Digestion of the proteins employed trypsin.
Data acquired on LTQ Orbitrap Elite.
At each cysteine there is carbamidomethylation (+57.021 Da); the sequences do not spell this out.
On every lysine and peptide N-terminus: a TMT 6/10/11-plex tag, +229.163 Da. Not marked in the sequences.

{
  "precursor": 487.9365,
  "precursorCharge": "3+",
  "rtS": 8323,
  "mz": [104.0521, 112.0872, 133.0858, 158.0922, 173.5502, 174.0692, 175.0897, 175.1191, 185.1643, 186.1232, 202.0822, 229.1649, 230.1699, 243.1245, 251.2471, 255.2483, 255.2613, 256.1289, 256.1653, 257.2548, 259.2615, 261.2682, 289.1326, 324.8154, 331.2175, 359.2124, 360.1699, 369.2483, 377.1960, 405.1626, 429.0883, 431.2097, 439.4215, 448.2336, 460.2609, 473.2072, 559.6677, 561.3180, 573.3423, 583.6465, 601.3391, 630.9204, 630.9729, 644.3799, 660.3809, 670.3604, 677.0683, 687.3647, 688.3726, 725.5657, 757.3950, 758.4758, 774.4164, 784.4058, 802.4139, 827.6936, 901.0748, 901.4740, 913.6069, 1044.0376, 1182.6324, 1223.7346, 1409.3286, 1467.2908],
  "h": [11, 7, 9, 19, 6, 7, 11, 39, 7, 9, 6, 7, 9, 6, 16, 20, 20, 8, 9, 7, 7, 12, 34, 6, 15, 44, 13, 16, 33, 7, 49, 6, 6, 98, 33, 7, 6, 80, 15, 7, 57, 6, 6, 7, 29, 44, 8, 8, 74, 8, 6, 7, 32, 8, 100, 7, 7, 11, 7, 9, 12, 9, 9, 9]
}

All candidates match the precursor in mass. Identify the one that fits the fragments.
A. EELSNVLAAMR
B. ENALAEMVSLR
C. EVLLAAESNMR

A, sequence EELSNVLAAMR. b and y ion matches: 10 for A, 2 for B and 2 for C.

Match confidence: 99%
Fragment matches:
802.4139: b5
448.2336: y4
561.3180: y5
688.3726: b4
601.3391: b3
670.3604: b4-18
359.2124: b1
175.1191: y1
289.1326: y2-17
377.1960: y3
460.2609: a2
774.4164: a5
660.3809: y6
158.0922: y1-17
573.3423: a3
331.2175: a1
360.1699: y3-17
901.4740: b6
104.0521: M immonium
256.1653: internal-LAA
230.1699: intact tag
784.4058: b5-18
112.0872: R-17 immonium
202.0822: internal-SN
431.2097: y4-17
757.3950: y7-17